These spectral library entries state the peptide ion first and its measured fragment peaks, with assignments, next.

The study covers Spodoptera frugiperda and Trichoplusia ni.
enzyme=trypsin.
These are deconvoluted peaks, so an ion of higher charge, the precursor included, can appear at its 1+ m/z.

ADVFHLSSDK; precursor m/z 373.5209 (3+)
110.07 (506) "immonium H"; 115.09 (173); 116.07 (24); 120.08 (1000) "immonium F"; 127.09 (36); 129.10 (750) "y1-H2O+"; 130.09 (303) "y1-NH3+"; 136.08 (364); 141.07 (434); 142.09 (31)
147.11 (384) "y1+"; 153.07 (32); 158.09 (59); 159.08 (173) "a2+"; 162.95 (37); 166.06 (56); 169.10 (27); 173.13 (22); 175.12 (443); 179.95 (23)
181.10 (36); 183.11 (71); 183.15 (264); 187.07 (121) "b2+"; 187.11 (402); 187.14 (38); 190.10 (41); 197.13 (21); 197.16 (35); 199.18 (34)
200.14 (21); 201.12 (78); 202.09 (62); 203.12 (60); 208.11 (32); 209.09 (60); 211.14 (127); 212.12 (26); 212.67 (130); 214.09 (135)
215.10 (71); 215.14 (34); 219.15 (112); 223.16 (102); 225.16 (31); 226.12 (114); 226.15 (30); 231.11 (31); 233.16 (21); 242.19 (49)
243.14 (19); 244.13 (83) "y2-H2O+"; 246.70 (163); 247.11 (376); 247.14 (21); 251.15 (200); 261.16 (196); 262.14 (127) "y2+"; 265.12 (123); 285.13 (343)
293.22 (129); 305.16 (98); 311.24 (104); 322.19 (578); 339.24 (87); 343.68 (270) "y6++"; 344.18 (112); 349.17 (109) "y3+"; 367.23 (306); 384.20 (89) "internal VFH"
398.22 (107) "internal FHL"; 403.18 (22) "internal LSSD"; 408.19 (147); 418.19 (60) "y4-H2O+"; 424.33 (26); 435.30 (49); 436.20 (351) "y4+"; 452.32 (46); 453.23 (479); 470.20 (80)
471.23 (33); 480.32 (29); 491.26 (198); 499.23 (62) "internal DVFH"; 520.32 (76); 531.28 (48) "y5-H2O+"; 537.41 (19); 540.24 (97); 549.29 (320) "y5+"; 555.26 (230)
558.25 (37); 604.35 (49); 612.32 (22); 616.29 (41); 668.34 (112) "y6-H2O+"; 679.32 (28); 686.34 (179) "y6+"; 814.48 (19); 833.41 (223) "y7+"; 878.48 (32)
Conf.: 99%

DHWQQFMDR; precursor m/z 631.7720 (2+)
110.07 (335) "immonium H"; 112.09 (24) "immonium R-NH3"; 115.09 (81); 116.07 (21); 120.08 (78) "immonium F"; 127.09 (27); 129.07 (15); 129.10 (26); 130.07 (11); 130.09 (16)
136.08 (89); 136.09 (35); 147.11 (25); 155.08 (36); 157.10 (15); 157.11 (11) "y1-H2O+"; 158.09 (45) "y1-NH3+"; 159.09 (104) "immonium W"; 165.08 (18); 166.06 (49)
170.06 (33); 175.12 (445) "y1+"; 180.08 (38); 181.11 (12); 183.15 (42); 185.09 (21); 190.06 (13); 198.12 (37); 201.12 (16); 207.09 (26)
208.07 (46); 211.14 (26); 221.09 (22); 225.10 (222) "a2+"; 226.12 (96); 230.13 (13); 231.11 (31); 235.08 (136) "b2-H2O+"; 236.07 (166); 240.10 (12)
248.14 (22); 249.10 (13); 253.09 (1000) "b2+"; 273.12 (32) "y2-NH3+"; 287.10 (22); 288.20 (19); 290.15 (27) "y2+"; 292.10 (26); 296.15 (31) "internal HW-CO"; 298.12 (20)
315.15 (35) "internal WQ"; 324.15 (30) "internal HW"; 350.13 (12); 359.14 (17); 364.12 (12); 376.17 (18); 387.17 (26); 401.29 (42); 404.15 (15); 421.18 (30)
439.17 (141) "b3+"; 443.20 (19) "internal WQQ"; 456.20 (13); 489.26 (13); 495.76 (15); 517.20 (13); 530.33 (39); 551.78 (36); 567.23 (17) "b4+"; 568.25 (74) "y4+"
617.31 (22); 667.39 (54); 678.30 (15); 679.29 (42) "y5-NH3+"; 696.31 (104) "y5+"; 716.39 (20); 731.42 (14); 738.42 (101); 789.33 (18); 806.36 (33) "y6-H2O+"
807.35 (90) "y6-NH3+"; 824.37 (237) "y6+"; 844.44 (16); 853.45 (103); 915.48 (17); 975.41 (32); 990.51 (19); 991.51 (43); 993.42 (37) "y7-NH3+"; 1010.45 (441) "y7+"
1100.57 (42); 1101.55 (21); 1147.51 (44) "y8+"; 1157.49 (20); 1227.49 (21); 1348.64 (21); 1387.65 (12); 1404.66 (76); 1552.73 (70); 1662.77 (54)
Conf.: 99%

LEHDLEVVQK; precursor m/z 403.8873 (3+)
110.07 (1000) "immonium H"; 112.09 (52); 115.09 (87); 116.07 (62); 117.10 (129); 120.08 (419); 129.07 (122); 129.10 (905) "y1-H2O+"; 130.05 (93); 130.09 (424) "y1-NH3+"
133.04 (72); 136.08 (244); 141.07 (48); 147.11 (616) "y1+"; 156.08 (76); 157.13 (112); 158.09 (127); 159.08 (164); 169.13 (94); 171.14 (94)
171.15 (99); 173.09 (118); 173.13 (64); 174.06 (54); 175.12 (614); 181.06 (53); 183.11 (107); 185.16 (65); 187.07 (101); 187.14 (48)
197.13 (90); 199.07 (67); 199.14 (80); 199.18 (54); 201.12 (142); 207.11 (114); 209.11 (46); 211.11 (135); 215.14 (252) "a2+"; 221.10 (118)
222.12 (49); 227.07 (54); 228.13 (271); 229.12 (96); 239.15 (143); 240.13 (183); 243.13 (96) "b2+"; 244.16 (53); 245.08 (59); 246.16 (148)
248.11 (148) "b4++"; 249.10 (234); 253.09 (602); 257.16 (386) "y2-H2O+"; 258.14 (745) "y2-NH3+"; 267.11 (214); 275.17 (340) "y2+"; 288.20 (154); 314.17 (66); 319.11 (109)
338.18 (219); 345.22 (63); 348.16 (64); 359.24 (71); 364.12 (219) "internal EHD-H2O"; 366.18 (73) "internal HDL"; 374.24 (427) "y3+"; 380.19 (171) "b3+"; 382.14 (228) "internal EHD"; 402.25 (50)
449.21 (65); 451.27 (249); 467.22 (56) "a4+"; 473.31 (226) "y4+"; 477.21 (149) "b4-H2O+"; 495.22 (733) "b4+"; 506.26 (75); 513.28 (151); 522.27 (73); 523.21 (49)
580.31 (260) "a5+"; 584.34 (53) "y5-H2O+"; 588.32 (526); 592.25 (102); 602.35 (64) "y5+"; 606.25 (131); 608.31 (225) "b5+"; 622.34 (608); 624.26 (127); 693.38 (153)
703.35 (226); 705.31 (55); 723.33 (65); 737.35 (218) "b6+"; 756.38 (60); 774.39 (175); 889.42 (173); 982.44 (56); 1000.45 (210); 1018.46 (54)
Conf.: 99%

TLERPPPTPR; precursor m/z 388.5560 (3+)
110.07 (144); 112.09 (74) "immonium R-NH3"; 113.07 (23); 115.09 (61); 116.07 (27); 120.08 (51); 126.06 (19); 126.13 (20); 129.10 (171); 130.09 (63)
136.08 (83); 140.08 (47); 142.12 (53); 143.12 (78); 147.11 (68); 157.11 (49) "y1-H2O+"; 158.09 (46) "y1-NH3+"; 167.08 (21); 169.13 (67); 175.12 (208) "y1+"
181.10 (15) "internal PT-H2O"; 185.11 (15); 186.12 (19); 187.14 (1000) "a2+"; 195.11 (26) "internal PP"; 197.13 (29) "b2-H2O+"; 199.11 (20) "internal PT"; 209.09 (21); 212.10 (16); 212.14 (31)
213.09 (29); 215.14 (96) "b2+"; 218.15 (21); 223.11 (34); 226.12 (30); 227.10 (38); 243.13 (25) "internal LE"; 251.11 (32); 254.16 (34) "y2-H2O+"; 255.14 (165) "y2-NH3+"
268.14 (31) "internal ER-H2O"; 269.12 (359); 272.17 (194) "y2+"; 286.15 (237) "internal ER"; 303.14 (18); 320.17 (18); 323.18 (16); 323.69 (18) "y6-H2O++"; 329.19 (20); 338.18 (15)
341.19 (18); 371.24 (20); 383.20 (49) "internal ERP"; 393.21 (22) "internal PPPT"; 399.24 (95) "internal LER"; 401.74 (20) "y7-H2O++"; 411.20 (21); 426.24 (39); 446.25 (18); 446.75 (38) "b8++"
452.26 (78) "y4-H2O+"; 460.22 (24); 470.27 (196) "y4+"; 482.27 (19) "b4-H2O+"; 496.29 (22) "internal LERP"; 498.26 (63); 500.28 (132) "b4+"; 507.29 (30); 550.30 (36) "y5-NH3+"; 558.28 (19)
565.34 (35); 567.33 (225) "y5+"; 579.33 (15) "b5-H2O+"; 597.33 (116) "b5+"; 620.35 (64); 634.33 (19); 646.37 (37) "y6-H2O+"; 647.36 (33); 650.36 (29); 660.35 (16)
664.38 (693) "y6+"; 678.36 (49); 683.38 (18); 694.39 (19) "b6+"; 745.43 (34); 761.43 (16); 780.43 (30); 791.44 (23) "b7+"; 803.45 (60) "y7-NH3+"; 813.36 (77)
814.35 (18); 820.48 (270) "y7+"; 864.50 (114); 893.50 (65); 905.50 (76); 931.51 (200) "y8-H2O+"; 949.52 (759) "y8+"; 1018.58 (51); 1044.59 (65) "y9-H2O+"; 1062.60 (467) "y9+"
Conf.: 99%

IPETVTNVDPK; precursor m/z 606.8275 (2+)
110.07 (142); 112.09 (32); 115.09 (64); 116.07 (28); 120.08 (74); 129.07 (25); 129.10 (285) "y1-H2O+"; 130.09 (95) "y1-NH3+"; 136.08 (318); 143.08 (35)
143.12 (79); 147.11 (227) "y1+"; 153.07 (47); 155.08 (29); 158.09 (41); 159.08 (33); 171.08 (354); 171.11 (111); 173.09 (26); 173.13 (28)
175.12 (349); 183.06 (42); 183.11 (24); 183.15 (123) "a2+"; 185.09 (45); 199.07 (43); 199.11 (188); 201.09 (38); 201.12 (64); 203.10 (75)
211.14 (93) "b2+"; 213.09 (51); 214.12 (25); 216.10 (91); 217.08 (25); 219.08 (289); 226.12 (28); 226.15 (167) "y2-H2O+"; 227.10 (232); 229.12 (24)
231.10 (137); 233.16 (27); 234.14 (37); 235.14 (92); 239.11 (27); 244.17 (1000) "y2+"; 247.07 (71); 261.16 (61); 272.17 (494); 299.14 (44)
310.14 (76) "internal PET-H2O"; 313.21 (31); 314.19 (34); 328.15 (151) "internal PET"; 330.11 (43); 330.17 (43) "internal ETV"; 331.22 (114); 340.19 (52) "b3+"; 359.19 (51) "y3+"; 399.23 (25)
409.21 (57); 427.22 (59) "internal PETV"; 430.19 (77) "internal TNVD"; 472.19 (58); 510.25 (43); 524.28 (47); 529.27 (50); 541.28 (26) "y10-H2O++"; 546.24 (33); 554.28 (36)
572.30 (33) "y5+"; 623.35 (29); 625.30 (30); 630.31 (51); 642.31 (26) "internal PETVTN"; 661.26 (44); 673.35 (99) "y6+"; 741.38 (40); 752.39 (41); 759.35 (30)
768.37 (31); 772.42 (60) "y7+"; 785.40 (64); 825.45 (112); 838.39 (76); 856.40 (139); 873.46 (194) "y8+"; 897.42 (30); 1002.51 (114) "y9+"; 1052.51 (26)
1060.48 (29); 1077.51 (54); 1099.56 (130) "y10+"; 1223.56 (60); 1240.57 (137); 1339.64 (132); 1450.67 (38); 1468.68 (61); 1551.71 (27); 1569.73 (124)
Conf.: 99%

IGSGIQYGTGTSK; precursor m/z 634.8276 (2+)
110.07 (89); 117.07 (25) "internal GS-CO"; 127.05 (35) "internal GS-H2O"; 129.10 (182) "y1-H2O+"; 130.09 (95) "y1-NH3+"; 131.08 (30) "internal GT-CO"; 131.12 (20); 133.04 (25); 136.08 (130) "immonium Y"; 143.12 (371) "a2+"
145.06 (121) "internal GS"; 147.11 (166) "y1+"; 154.16 (38); 156.08 (22); 159.08 (37) "internal GT"; 171.11 (643) "b2+"; 175.12 (37); 184.07 (149) "internal GSG-H2O"; 185.13 (20); 199.11 (29)
199.18 (32); 202.08 (78) "internal GSG"; 211.18 (25); 212.14 (62); 213.12 (66); 216.13 (78) "y2-H2O+"; 225.12 (22); 227.10 (22); 228.13 (19); 230.15 (58) "a3+"
234.14 (292) "y2+"; 239.18 (91); 240.13 (133) "b3-H2O+"; 242.15 (127) "internal IQ"; 247.11 (48); 258.14 (218) "b3+"; 269.16 (242); 270.14 (59); 287.17 (444) "a4+"; 292.13 (44) "internal QY"
297.16 (220) "b4-H2O+"; 299.17 (82) "internal GIQ"; 315.17 (437) "b4+"; 326.21 (43); 335.19 (149) "y3+"; 374.20 (87) "y4-H2O+"; 382.24 (120); 383.23 (60); 386.16 (46); 392.21 (306) "y4+"
398.20 (39); 400.26 (287) "a5+"; 408.19 (48); 410.24 (46) "b5-H2O+"; 425.21 (39); 428.25 (42) "b5+"; 443.23 (45); 462.19 (38); 472.18 (48); 475.25 (55) "y5-H2O+"
480.21 (22); 490.19 (19); 493.26 (245) "y5+"; 511.29 (19); 514.26 (59); 532.27 (136) "y6-H2O+"; 538.30 (22) "b6-H2O+"; 549.22 (21); 550.28 (855) "y6+"; 560.28 (20)
573.23 (43); 588.28 (38); 590.25 (23); 591.24 (27); 606.29 (27); 660.26 (20); 677.32 (57); 690.37 (21); 695.33 (148) "y7-H2O+"; 713.35 (1000) "y7+"
788.36 (45); 805.39 (38); 806.37 (124); 823.39 (344) "y8-H2O+"; 824.38 (766) "y8-NH3+"; 841.40 (522) "y8+"; 841.41 (25); 919.47 (25); 954.49 (132) "y9+"; 993.50 (24) "y10-H2O+"
994.49 (21) "y10-NH3+"; 1011.51 (202) "y10+"; 1080.52 (47); 1080.54 (22) "y11-H2O+"; 1098.54 (162) "y11+"; 1119.53 (39); 1120.53 (39); 1137.55 (156) "y12-H2O+"; 1155.56 (448) "y12+"; 1250.64 (29)
Conf.: 99%